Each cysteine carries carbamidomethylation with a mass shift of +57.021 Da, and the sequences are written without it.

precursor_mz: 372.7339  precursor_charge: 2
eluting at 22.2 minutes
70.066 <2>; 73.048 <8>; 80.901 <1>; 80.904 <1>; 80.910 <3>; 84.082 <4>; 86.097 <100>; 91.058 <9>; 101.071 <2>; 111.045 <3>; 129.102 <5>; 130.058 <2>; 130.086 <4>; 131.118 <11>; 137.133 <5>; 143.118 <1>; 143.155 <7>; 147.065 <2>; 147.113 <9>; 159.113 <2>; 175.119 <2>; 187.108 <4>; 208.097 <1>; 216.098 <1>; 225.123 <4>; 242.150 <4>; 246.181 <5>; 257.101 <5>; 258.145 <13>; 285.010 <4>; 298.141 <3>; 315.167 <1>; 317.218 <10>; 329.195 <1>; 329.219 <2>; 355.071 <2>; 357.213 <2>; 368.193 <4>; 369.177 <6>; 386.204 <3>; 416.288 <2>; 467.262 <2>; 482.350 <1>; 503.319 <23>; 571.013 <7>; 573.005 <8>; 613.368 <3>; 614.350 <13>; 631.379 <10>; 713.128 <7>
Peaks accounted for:
- y1 +K, 147.11
- y2 +V, 246.18
- y3 +A, 317.22
- y4 +V, 416.29
- y5 +S, 503.32
- y6 +Q, 631.38
- b2 +IQ, 242.15
- y1-H2O, 129.10
- y1-NH3, 130.09
- y6-H2O, 613.37
- y6-NH3, 614.35
- b2-NH3, 225.12
- internal SV-CO, 159.11
- internal SV, 187.11
- internal QS, 216.10
- internal SVA, 258.15
- internal QSV, 315.17
- internal SVAV, 357.21
- internal QSVA, 386.20
- K-NH3 immonium, 84.08
- L/I immonium, 86.10
- Q immonium, 101.07
Assignment: IQSVAVK
Confidence in the match: very strong
Modified residues: none | Intensity explained: 67% | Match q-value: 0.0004

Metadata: The origin of the sample is Schistosoma mansoni. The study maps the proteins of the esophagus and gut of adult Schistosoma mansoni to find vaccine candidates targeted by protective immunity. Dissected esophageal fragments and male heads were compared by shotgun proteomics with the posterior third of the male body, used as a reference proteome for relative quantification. Conditions of this sample: material: esophageal fragment; time: adult, 45 days after mouse infection. Protein digestion was performed with trypsin.